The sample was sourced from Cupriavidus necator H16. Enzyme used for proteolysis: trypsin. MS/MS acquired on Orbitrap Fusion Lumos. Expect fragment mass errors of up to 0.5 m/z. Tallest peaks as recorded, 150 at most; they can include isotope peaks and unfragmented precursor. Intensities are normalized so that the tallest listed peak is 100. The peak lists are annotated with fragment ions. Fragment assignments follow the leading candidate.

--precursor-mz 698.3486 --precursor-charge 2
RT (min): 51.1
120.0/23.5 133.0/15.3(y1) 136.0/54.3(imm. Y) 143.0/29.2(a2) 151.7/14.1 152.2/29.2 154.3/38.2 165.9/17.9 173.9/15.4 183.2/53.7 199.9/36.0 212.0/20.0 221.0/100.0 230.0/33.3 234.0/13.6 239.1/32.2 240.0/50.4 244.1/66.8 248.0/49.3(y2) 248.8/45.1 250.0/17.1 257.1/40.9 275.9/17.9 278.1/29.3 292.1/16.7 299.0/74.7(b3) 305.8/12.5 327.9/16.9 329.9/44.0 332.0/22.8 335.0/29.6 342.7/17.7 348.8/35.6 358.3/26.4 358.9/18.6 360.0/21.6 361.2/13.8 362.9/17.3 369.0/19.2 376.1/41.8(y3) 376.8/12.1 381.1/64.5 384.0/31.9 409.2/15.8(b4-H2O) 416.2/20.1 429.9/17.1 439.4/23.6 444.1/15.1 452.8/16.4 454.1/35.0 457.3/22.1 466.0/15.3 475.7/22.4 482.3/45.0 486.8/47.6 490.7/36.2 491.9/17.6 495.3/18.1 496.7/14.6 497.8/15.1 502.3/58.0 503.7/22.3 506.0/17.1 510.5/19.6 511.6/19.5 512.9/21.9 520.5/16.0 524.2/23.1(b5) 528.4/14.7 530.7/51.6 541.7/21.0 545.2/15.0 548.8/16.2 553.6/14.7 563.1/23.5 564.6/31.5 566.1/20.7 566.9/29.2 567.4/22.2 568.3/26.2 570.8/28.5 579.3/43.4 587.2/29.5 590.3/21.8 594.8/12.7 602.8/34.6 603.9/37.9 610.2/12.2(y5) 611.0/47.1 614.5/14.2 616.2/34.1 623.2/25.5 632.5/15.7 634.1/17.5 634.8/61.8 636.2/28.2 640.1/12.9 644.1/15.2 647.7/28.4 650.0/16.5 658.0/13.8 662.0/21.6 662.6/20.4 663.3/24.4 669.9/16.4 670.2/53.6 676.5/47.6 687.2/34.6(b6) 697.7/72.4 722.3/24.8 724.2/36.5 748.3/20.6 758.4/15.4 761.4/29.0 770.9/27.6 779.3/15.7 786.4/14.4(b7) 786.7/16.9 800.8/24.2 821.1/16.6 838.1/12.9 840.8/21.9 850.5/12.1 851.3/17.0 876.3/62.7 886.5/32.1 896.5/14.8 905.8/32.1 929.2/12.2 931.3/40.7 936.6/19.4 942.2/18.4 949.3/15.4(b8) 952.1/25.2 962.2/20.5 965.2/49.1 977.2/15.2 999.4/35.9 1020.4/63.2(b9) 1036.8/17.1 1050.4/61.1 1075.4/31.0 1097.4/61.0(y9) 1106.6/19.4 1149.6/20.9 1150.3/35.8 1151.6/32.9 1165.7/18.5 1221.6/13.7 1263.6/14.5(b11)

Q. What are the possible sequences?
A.
#1 VAQKPYVYAQDN [very strong, 98%]

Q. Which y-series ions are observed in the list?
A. y1, y2, y3, y5 and y9.

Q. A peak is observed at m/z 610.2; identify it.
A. At m/z 610.2: y5, corresponding to the last 5 residues (YAQDN), charge 1+.

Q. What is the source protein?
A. DUF3460 family protein (H16_A2957, Q0K7I8), residues 52 to 63.